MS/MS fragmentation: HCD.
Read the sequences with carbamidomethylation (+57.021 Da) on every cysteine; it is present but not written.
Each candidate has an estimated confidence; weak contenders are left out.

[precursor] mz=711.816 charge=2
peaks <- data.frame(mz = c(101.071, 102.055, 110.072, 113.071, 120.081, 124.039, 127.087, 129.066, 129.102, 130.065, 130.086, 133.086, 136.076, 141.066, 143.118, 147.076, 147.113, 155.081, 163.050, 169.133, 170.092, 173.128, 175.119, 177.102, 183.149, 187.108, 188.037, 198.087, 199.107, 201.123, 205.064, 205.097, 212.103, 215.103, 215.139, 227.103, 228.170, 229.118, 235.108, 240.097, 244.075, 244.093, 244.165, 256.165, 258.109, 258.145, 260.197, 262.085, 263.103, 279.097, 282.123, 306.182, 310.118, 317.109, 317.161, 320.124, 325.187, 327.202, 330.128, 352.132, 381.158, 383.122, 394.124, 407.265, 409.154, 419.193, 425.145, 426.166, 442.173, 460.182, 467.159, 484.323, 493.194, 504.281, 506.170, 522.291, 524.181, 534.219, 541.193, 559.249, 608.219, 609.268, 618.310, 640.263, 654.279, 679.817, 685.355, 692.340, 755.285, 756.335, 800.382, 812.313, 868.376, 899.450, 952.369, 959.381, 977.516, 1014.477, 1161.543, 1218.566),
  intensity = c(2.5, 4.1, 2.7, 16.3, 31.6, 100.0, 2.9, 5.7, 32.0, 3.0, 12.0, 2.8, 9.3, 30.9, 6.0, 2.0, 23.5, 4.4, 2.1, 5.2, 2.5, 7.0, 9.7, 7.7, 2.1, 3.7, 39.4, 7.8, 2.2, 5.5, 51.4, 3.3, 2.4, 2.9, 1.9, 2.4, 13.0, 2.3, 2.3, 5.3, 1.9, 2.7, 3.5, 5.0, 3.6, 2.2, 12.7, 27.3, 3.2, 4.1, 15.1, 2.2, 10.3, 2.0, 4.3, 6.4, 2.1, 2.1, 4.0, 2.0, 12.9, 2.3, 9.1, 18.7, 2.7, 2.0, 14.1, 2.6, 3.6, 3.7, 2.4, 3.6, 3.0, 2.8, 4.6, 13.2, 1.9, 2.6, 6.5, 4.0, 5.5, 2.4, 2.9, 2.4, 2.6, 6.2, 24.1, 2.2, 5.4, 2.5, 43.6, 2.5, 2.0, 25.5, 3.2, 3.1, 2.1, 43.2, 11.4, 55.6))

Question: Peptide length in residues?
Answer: It has 12 residues.

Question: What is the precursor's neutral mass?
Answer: 1421.617 Da, where the mass equals 2 times (m/z − 1.00728).

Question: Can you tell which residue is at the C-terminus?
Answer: Lysine, K.

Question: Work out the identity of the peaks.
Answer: y1 +K 147.11, y2 +L 260.20, y3 +F 407.27, y4 +D 522.29, y5 +Y 685.36, y6 +D 800.38, y7 +V 899.45, y8 +D 1014.48, y9 +F 1161.54, y10 +G 1218.57, b2 +GM(ox) 205.06, b3 +G 262.09, b4 +F 409.15, b5 +D 524.18, y1-18 129.10, y1-17 130.09, y4-18 504.28, b2-64 141.07, b3-64 198.09, b3-18 244.08, b5-64 460.18, b5-18 506.17, b6-64 559.25, b9-64 952.37, a4 381.16, precursor-64^2 679.82, internal-GF-28 177.10, internal-DV-28 187.11, internal-GF 205.10, internal-DV 215.10, internal-FD-28 235.11, internal-FD 263.10, internal-DY 279.10, internal-GFD 320.12, internal-DVD 330.13, internal-M(ox)GF 352.13, internal-DYD 394.12, internal-GFDV 419.19, internal-YDF 426.17, internal-M(ox)GFD 467.16, internal-DVDY 493.19, internal-DYDF 541.19, imm. F 120.08, imm. Y 136.08

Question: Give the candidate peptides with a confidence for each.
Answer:
#1 GM(ox)GFDVDYDFLK - almost certain